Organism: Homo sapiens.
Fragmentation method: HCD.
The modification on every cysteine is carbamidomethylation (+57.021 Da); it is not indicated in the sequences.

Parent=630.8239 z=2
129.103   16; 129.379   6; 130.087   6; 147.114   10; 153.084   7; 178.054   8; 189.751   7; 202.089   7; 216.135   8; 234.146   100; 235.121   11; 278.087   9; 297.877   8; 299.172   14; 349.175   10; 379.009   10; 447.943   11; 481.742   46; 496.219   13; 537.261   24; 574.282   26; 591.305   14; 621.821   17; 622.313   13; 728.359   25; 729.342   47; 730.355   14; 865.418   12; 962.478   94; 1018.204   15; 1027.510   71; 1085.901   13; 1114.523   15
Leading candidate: LGQPHHELDSK [0.99]
PTMs: none | Calculated mass: 1259.6258 Da | Precursor error: +5.9 ppm | Matched intensity: 75% | From protein: RNA-binding protein Musashi homolog 2 (MSI2, Q96DH6) | Location: 79-89 | Precursor neutral mass: 1259.633 Da | Order not fixed by the main ion series: G2-Q3, E7-L8
Annotated peaks: 129.103 (y1-H2O) | 130.087 (y1-NH3) | 147.114 (y1) | 216.135 (y2-H2O) | 234.146 (y2) | 235.121 (int. PH) | 299.172 (b3) | 349.175 (y3) | 481.742 (y8 2+) | 537.261 (y9-NH3 2+) | 574.282 (y10 2+) | 591.305 (y5) | 621.821 (precursor-H2O 2+) | 622.313 (precursor-NH3 2+) | 728.359 (y6) | 865.418 (y7) | 962.478 (y8) | 1027.510 (b9) | 1114.523 (b10)